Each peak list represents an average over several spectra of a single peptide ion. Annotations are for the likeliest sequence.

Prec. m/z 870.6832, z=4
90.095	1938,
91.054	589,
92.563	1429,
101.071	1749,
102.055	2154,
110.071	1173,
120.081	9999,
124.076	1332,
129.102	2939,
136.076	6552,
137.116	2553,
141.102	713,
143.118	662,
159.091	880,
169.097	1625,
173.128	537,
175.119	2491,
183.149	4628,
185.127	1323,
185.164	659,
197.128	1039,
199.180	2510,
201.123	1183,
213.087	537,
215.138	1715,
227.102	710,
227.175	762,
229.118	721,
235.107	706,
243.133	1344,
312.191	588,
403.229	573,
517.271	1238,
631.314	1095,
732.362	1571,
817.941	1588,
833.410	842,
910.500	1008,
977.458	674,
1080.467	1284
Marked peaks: 120.081 imm. F; 199.180 a2+; 175.119 y1+; 102.055 imm. E; 101.071 imm. Q; 732.362 y6+; 1080.467 y10+; 517.271 y4+; 631.314 y5+; 833.410 y7+; 227.175 b2+; 977.458 y9+; 312.191 int. PIT; 403.229 y3+
Peptide: LIPITSQN(+0.98)RIPLLQN(+0.98)GTFDFECGSTTNNVER (90%)
PTMs: deamidation on N8 and deamidation on N15 | Formula: C150H239N41O52S | Monoisotopic mass: 3478.7038 Da | Matched intensity: 41% | Taxon: Escherichia coli | Residues whose order the peaks leave open: P3-E21, G23-S24, V29-E30

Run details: In terms of species, the sample is from Escherichia coli. The data were collected using HCD fragmentation.